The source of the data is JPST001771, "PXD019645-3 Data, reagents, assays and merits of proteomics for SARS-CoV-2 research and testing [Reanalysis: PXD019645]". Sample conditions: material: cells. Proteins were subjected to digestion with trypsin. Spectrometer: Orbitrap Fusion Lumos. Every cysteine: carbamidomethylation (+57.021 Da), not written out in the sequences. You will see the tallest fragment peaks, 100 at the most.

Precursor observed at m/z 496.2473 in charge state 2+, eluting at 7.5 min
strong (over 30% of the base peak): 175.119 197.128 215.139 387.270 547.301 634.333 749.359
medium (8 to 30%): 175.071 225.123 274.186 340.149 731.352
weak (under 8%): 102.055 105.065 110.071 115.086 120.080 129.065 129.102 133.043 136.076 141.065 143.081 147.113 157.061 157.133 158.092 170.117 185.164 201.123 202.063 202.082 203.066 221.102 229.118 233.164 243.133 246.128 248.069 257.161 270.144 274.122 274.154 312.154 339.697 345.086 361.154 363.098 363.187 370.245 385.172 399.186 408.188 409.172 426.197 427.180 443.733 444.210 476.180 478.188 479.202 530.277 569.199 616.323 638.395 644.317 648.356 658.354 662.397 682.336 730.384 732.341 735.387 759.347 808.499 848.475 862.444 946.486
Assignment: ELDSCLVR (very strong)
Mods: only the fixed ones
Chemical formula: C40H70N12O15S
Precursor mass error: -0.4 ppm
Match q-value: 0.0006
Residues whose order the peaks leave open: none
Annotated peaks:
  175.12 y1+
  274.19 y2+
  387.27 y3+
  547.30 y4+
  274.15 y4++
  634.33 y5+
  749.36 y6+
  862.44 y7+
  243.13 b2+
  158.09 y1-NH3+
  257.16 y2-NH3+
  370.25 y3-NH3+
  530.28 y4-NH3+
  616.32 y5-H2O+
  731.35 y6-H2O+
  225.12 b2-H2O+
  340.15 b3-H2O+
  427.18 b4-H2O+
  102.06 a1+
  215.14 a2+
  175.07 int DS-CO
  201.12 int LD-CO
  203.07 int DS
  229.12 int LD
  246.13 int CL-CO
  248.07 int SC
  274.12 int CL
  345.09 int DSC-H2O
  361.15 int SCL
  363.10 int DSC
  476.18 int LDSC
  133.04 immonium C(cam)